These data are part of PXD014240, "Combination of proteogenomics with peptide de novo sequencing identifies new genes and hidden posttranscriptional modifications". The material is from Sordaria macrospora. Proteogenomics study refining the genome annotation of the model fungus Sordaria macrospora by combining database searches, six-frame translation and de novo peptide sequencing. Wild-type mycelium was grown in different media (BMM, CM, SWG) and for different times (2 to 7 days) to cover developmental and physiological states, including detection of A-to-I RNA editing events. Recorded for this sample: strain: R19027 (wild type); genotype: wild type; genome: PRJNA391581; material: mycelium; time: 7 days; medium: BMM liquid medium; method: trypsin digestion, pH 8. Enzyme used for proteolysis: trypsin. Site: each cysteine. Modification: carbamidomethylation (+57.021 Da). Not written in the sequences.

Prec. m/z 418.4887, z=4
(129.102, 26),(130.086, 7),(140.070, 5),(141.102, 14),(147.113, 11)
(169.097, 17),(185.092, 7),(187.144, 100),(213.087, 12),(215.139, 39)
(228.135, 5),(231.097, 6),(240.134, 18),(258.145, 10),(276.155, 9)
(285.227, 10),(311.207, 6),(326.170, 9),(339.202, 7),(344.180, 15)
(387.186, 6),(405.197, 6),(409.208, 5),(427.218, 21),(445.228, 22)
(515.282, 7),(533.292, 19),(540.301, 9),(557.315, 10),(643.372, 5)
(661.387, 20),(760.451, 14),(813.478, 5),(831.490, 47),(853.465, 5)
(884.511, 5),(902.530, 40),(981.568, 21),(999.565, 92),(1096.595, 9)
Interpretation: TIETLNPAAVKKEEK
Probability: 99%
Not ruled out: none in contention
Formula: C73H127N19O25 | Theoretical neutral mass: 1669.9251 Da | Precursor error: +0.4 ppm | Intensity explained: 81% | Backbone bonds with an ion: 12 of 14 | Precursor neutral mass: 1669.926 Da | Residues whose order the peaks leave open: T1-I2, N6-P7
Ion assignments: 147.11 = y1, 276.16 = y2, 405.20 = y3, 533.29 = y4, 661.39 = y5, 760.45 = y6, 831.49 = y7, 902.53 = y8, 557.32 = y10^2, 215.14 = b2, 344.18 = b3, 445.23 = b4, 129.10 = y1-H2O, 130.09 = y1-NH3, 258.15 = y2-H2O, 387.19 = y3-H2O, 515.28 = y4-H2O, 643.37 = y5-H2O, 813.48 = y7-H2O, 884.51 = y8-H2O, 981.57 = y9-H2O, 1096.60 = y10-NH3, 326.17 = b3-H2O, 427.22 = b4-H2O, 540.30 = b5-H2O, 187.14 = a2, 141.10 = PA-CO internal, 169.10 = PA internal, 213.09 = ET-H2O internal, 228.14 = LN internal, 231.10 = ET internal, 240.13 = PAA internal, 339.20 = PAAV internal